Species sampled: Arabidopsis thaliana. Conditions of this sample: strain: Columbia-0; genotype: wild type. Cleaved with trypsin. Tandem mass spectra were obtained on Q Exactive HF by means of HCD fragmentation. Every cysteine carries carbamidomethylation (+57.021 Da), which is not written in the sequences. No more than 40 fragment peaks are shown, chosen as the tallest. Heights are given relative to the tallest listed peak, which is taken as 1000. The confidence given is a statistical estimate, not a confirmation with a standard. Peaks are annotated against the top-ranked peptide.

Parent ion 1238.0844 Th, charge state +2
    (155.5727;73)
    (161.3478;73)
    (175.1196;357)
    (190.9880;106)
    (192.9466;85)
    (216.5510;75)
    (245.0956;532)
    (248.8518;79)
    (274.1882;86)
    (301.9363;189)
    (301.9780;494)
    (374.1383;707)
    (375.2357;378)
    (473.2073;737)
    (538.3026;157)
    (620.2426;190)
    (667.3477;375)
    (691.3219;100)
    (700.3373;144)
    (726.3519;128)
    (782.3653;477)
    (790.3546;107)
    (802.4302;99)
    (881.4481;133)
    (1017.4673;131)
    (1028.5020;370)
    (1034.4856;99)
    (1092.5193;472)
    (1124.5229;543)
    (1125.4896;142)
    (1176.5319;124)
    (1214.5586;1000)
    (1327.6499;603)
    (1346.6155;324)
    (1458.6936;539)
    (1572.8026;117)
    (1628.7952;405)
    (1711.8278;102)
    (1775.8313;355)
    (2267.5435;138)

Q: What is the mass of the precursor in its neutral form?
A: Using (m/z − 1.00728) × 2, the mass is 2474.154 Da.

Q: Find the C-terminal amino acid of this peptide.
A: R (arginine).

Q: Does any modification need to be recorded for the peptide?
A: The answer is yes: oxidation on M5 and oxidation on M8.

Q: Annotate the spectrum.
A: 175.12 y1 +R; 274.19 y2 +V; 375.24 y3 +T; 538.30 y4 +Y; 667.35 y5 +E; 782.37 y6 +D; 881.45 y7 +V; 1028.50 y8 +F; 1214.56 y10 +GE; 1327.65 y11 +L; 1458.69 y12 +M; 1628.80 y14 +GL; 1775.83 y15 +M[Oxidation]; 1124.52 y19++; 700.34 b7; 1017.47 b10 +M[Oxidation]GL; 1711.83 y15-CH4SO; 1092.52 y19-CH4SO++; 245.10 PM[Oxidation] internal; 374.14 PM[Oxidation]E internal; 473.21 VPM[Oxidation]E internal; 620.24 PM[Oxidation]EVM[Oxidation] internal

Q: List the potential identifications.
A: {"AGVPM[Oxidation]EVM[Oxidation]GLMLGEFVDEYTVR": "99%"}

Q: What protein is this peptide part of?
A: 26S proteasome non-ATPase regulatory subunit 14 homolog (RPN11, Q9LT08), residues 46 to 67.

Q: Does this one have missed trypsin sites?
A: None.

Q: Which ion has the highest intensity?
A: The ion at m/z 1214.5586 is y10, corresponding to the last 10 residues (GEFVDEYTVR), charge 1+.

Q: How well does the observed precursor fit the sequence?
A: The error is +0.4 ppm relative to the theoretical m/z of 1238.0839.